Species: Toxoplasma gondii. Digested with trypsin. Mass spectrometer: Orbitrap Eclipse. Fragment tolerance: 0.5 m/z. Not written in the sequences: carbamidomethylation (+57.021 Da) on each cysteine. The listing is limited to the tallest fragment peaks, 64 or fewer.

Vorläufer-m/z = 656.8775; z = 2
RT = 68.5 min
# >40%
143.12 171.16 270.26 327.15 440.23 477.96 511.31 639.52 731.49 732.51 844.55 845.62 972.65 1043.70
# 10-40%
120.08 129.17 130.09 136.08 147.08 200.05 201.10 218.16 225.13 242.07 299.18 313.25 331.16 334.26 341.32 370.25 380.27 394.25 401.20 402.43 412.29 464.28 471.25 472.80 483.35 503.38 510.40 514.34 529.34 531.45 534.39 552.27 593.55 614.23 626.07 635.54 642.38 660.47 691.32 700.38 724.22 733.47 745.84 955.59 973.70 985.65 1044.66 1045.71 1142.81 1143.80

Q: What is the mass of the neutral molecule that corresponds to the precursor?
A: 1311.740 Da, which is the difference m/z − 1.00728 multiplied by 2.

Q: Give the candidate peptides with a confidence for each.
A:
* AVVAQIAEEALAK	0.99

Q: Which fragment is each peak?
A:
b(2)	171.16
y(7)	731.49
a(2)	143.12
b(3)	270.26
y(8)	844.55
y(10)	1043.70
y(7) M+1	732.51
y(9)	972.65
y(10) M+1	1044.66
y(3) or y(6)²⁺	331.16
y(11)	1142.81
y(6)	660.47
y(9) M+1	973.70
y(9)-NH3	955.59
b(4)	341.32
y(1)	147.08
b(7)-H2O	635.54
y(5)	531.45
y(5)-NH3	514.34
y(4)	402.43
y(1)-H2O	129.17
y(2)	218.16
y(11) M+1	1143.80
a(4) or y(3)-H2O	313.25

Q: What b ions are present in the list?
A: b2, b3 and b4.

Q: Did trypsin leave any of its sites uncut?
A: None were missed.

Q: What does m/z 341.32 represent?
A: The ion at m/z 341.32 is b(4), corresponding to the first 4 residues (AVVA), charge 1+.

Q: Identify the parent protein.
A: RAP domain-containing protein (TGME49_260790, A0A125YNK1), residues 153 to 165.